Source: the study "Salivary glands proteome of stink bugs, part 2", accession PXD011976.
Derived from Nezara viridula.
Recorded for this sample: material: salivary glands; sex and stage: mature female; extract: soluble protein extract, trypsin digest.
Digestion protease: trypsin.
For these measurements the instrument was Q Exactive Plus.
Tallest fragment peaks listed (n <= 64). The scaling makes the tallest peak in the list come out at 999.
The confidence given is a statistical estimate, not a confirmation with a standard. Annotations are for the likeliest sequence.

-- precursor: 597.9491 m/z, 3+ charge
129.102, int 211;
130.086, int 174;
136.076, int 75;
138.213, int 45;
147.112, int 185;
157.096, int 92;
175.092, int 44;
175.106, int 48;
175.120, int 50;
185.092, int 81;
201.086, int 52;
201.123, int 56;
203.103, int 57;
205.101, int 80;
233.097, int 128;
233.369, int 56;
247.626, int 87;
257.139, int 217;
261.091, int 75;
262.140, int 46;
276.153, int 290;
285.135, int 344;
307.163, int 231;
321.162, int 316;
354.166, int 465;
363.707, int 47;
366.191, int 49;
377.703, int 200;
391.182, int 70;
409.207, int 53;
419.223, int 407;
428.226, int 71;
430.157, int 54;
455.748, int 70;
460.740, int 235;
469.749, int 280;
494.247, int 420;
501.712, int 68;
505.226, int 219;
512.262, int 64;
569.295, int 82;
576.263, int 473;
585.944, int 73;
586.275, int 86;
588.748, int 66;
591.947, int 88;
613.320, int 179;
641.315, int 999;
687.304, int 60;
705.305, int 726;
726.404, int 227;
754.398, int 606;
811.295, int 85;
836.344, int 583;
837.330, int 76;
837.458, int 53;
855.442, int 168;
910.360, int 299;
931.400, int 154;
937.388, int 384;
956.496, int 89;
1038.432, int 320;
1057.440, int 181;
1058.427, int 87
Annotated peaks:
147.112	y1
276.153	y2
391.182	y3
505.226	y4
576.263	y5
705.305	y6
836.344	y7
937.388	y8
1038.432	y9
494.247	b4
247.626	b4^2+
641.315	b5
321.162	b5^2+
754.398	b6
377.703	b6^2+
855.442	b7
428.226	b7^2+
956.496	b8
129.102	y1-18
130.086	y1-17
203.103	b3-18^2+
419.223	b7-18^2+
469.749	b8-18^2+
613.320	a5
726.404	a6
591.947	p-18^3+
201.086	int(EA)
205.101	int(TM-28)
233.097	int(TM)
261.091	int(ME)
430.157	int(EAND)
Match: RHEAFLTTMEANDEK [high]
Modifications: none | Formula: C75H118N22O27S | Theoretical neutral mass: 1790.8257 Da | Mass error: -0.2 ppm | Bond coverage: 11 of 14 | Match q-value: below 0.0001 | From protein: Spectrin beta chain (NEZAVI_LOCUS1496, A0A9P0E8D2) | Position in protein: 1209-1223 | Residues the ladder does not order: R1-A4